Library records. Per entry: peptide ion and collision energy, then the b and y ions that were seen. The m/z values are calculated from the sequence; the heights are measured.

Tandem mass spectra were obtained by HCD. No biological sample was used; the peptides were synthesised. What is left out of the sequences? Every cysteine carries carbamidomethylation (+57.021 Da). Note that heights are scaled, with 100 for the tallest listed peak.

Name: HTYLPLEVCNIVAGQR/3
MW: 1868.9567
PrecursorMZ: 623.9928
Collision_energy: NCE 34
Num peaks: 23
175.119 29 y1
239.114 12 b2
306.661 16 b5^2+
360.199 23 y3
363.203 3 b6^2+
402.177 11 b3
427.724 8 b7^2+
431.236 56 y4
459.235 3 y8^2+
515.261 61 b4
530.305 100 y5
612.314 4 b5
643.389 22 y6
670.837 2 b11^2+
725.398 26 b6
757.432 43 y7
854.441 52 b7
917.462 43 y8
953.509 21 b8
1016.531 12 y9
1113.540 3 b9
1145.573 5 y10
1227.583 14 b10

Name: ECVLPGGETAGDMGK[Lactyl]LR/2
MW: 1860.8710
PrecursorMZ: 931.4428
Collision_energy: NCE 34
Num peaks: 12
175.119 17 y1
288.203 3 y2
545.341 3 y4
676.381 26 y5
680.830 10 y13^2+
848.429 10 y7
919.467 6 y8
1020.514 13 y9
1206.578 6 y11
1263.600 13 y12
1360.653 100 y13
1473.737 7 y14

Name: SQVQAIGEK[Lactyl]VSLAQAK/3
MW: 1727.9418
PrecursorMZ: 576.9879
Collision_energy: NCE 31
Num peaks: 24
147.113 64 y1
209.126 6 y4^2+
216.098 62 b2
218.150 23 y2
315.166 33 b3
346.208 12 y3
417.246 17 y4
443.225 7 b4
458.777 11 y8^2+
514.262 25 b5
530.330 13 y5
551.809 6 y10^2+
617.362 100 y6
627.346 27 b6
692.378 7 b13^2+
716.430 33 y7
756.407 2 b14^2+
813.410 13 b8
821.462 3 y15^2+
916.546 5 y8
1013.526 8 b9
1045.589 3 y9
1102.610 1 y10
1286.731 1 y12

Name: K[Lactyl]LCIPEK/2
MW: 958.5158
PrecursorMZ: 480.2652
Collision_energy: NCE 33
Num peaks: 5
147.113 58 y1
276.155 7 y2
314.207 13 b2
373.208 100 y3
486.292 8 y4

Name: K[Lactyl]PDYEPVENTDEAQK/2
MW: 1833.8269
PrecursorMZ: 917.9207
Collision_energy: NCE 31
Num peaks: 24
147.113 15 y1
275.171 6 y2
298.176 9 b2
346.208 9 y3
413.203 15 b3
475.251 6 y4
565.770 2 y10^2+
576.266 4 b4
691.326 3 y6
705.309 13 b5
745.320 1 b12^2+
769.336 2 y13^2+
802.362 1 b6
805.369 13 y7
901.430 100 b7
934.411 7 y8
1030.473 2 b8
1033.480 3 y9
1130.532 56 y10
1245.563 1 b10
1259.575 7 y11
1422.638 5 y12
1537.665 9 y13
1634.718 1 y14

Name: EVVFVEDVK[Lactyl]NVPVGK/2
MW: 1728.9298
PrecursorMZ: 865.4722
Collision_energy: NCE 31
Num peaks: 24
147.113 38 y1
204.134 42 y2
229.118 63 b2
303.203 5 y3
328.187 41 b3
400.255 100 y4
475.255 17 b4
499.324 8 y5
514.293 2 y9^2+
574.324 8 b5
613.367 10 y6
703.366 1 b6
714.374 8 b12^2+
813.483 14 y7
818.393 6 b7
912.551 5 y8
1027.578 16 y9
1156.621 54 y10
1231.620 1 b10
1255.689 3 y11
1330.689 6 b11
1402.758 4 y12
1501.826 1 y13
1526.810 1 b13

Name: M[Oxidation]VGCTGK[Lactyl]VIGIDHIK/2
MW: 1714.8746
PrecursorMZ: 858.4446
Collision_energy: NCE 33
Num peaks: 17
147.113 12 y1
247.111 71 b2
260.197 15 y2
304.133 41 b3
397.256 45 y3
512.283 43 y4
622.232 3 b6
625.367 8 y5
626.867 2 y11^2+
682.388 100 y6
795.472 78 y7
894.541 55 y8
1091.522 3 b10
1094.657 16 y9
1151.678 62 y10
1252.726 48 y11
1469.778 20 y13